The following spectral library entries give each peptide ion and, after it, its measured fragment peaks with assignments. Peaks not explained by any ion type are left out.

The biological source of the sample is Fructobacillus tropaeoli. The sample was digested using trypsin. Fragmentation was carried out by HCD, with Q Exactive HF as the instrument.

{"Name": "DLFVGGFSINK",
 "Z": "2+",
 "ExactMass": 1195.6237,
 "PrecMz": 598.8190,
 "msms": [[72.081,490,"imm V"],[84.081,72,"imm K-NH3"],[86.097,778,"imm L/I"],[87.055,42,"imm N"],[88.040,54,"a1"],[120.081,999,"imm F"],[129.102,132,"y1-H2O"],[130.086,31,"y1-NH3"],[147.113,66,"y1"],[200.140,23,"int IN-CO"],[201.123,661,"a2"],[219.149,225,"int FV-CO"],[228.134,29,"int IN"],[229.118,549,"b2"],[244.129,44,"y2-NH3"],[247.145,40,"int FV"],[261.155,189,"y2"],[262.118,20,"int GGF"],[349.149,56,"int GGFS"],[374.240,42,"y3"],[376.188,173,"b3"],[461.269,51,"y4"],[608.346,20,"y5"],[665.363,26,"y6"],[722.384,173,"y7"],[821.442,44,"y8"]]}
Probability: 0.99

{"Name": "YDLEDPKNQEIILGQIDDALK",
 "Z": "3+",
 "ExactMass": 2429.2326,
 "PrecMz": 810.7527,
 "msms": [[70.066,112,"imm P"],[74.061,23,"y1++"],[84.045,32,"imm E-H2O"],[84.081,76,"imm K-NH3"],[86.097,999,"imm L/I"],[101.071,59,"imm Q"],[102.055,48,"imm E"],[129.102,102,"y1-H2O"],[130.087,24,"y1-NH3"],[136.076,163,"imm Y"],[143.118,13,"int LG-CO"],[147.113,67,"y1"],[171.113,20,"int LG"],[185.128,13,"int AL"],[186.087,27,"int GQ"],[199.181,50,"int II-CO"],[201.123,30,"int DL-CO"],[215.139,30,"int LE-CO"],[226.154,29,"int PK"],[227.176,25,"int II"],[229.119,18,"int DL"],[243.109,13,"int NQ"],[243.134,34,"int LE"],[251.103,35,"a2"],[260.196,24,"y2"],[279.097,104,"b2"],[299.171,24,"int LGQ"],[302.099,13,"int DDA"],[331.234,23,"y3"],[358.161,28,"int DLE"],[372.152,13,"int NQE"],[392.180,47,"b3"],[412.256,13,"int ILGQ"],[415.182,20,"int IDDA"],[446.261,36,"y4"],[521.225,15,"b4"],[561.286,34,"y5"],[597.298,32,"int PKNQE"],[616.773,14,"b10++"],[636.247,26,"b5"],[674.373,29,"y6"],[710.383,20,"int PKNQEI"],[859.451,23,"y8"]]}
Probability: 0.99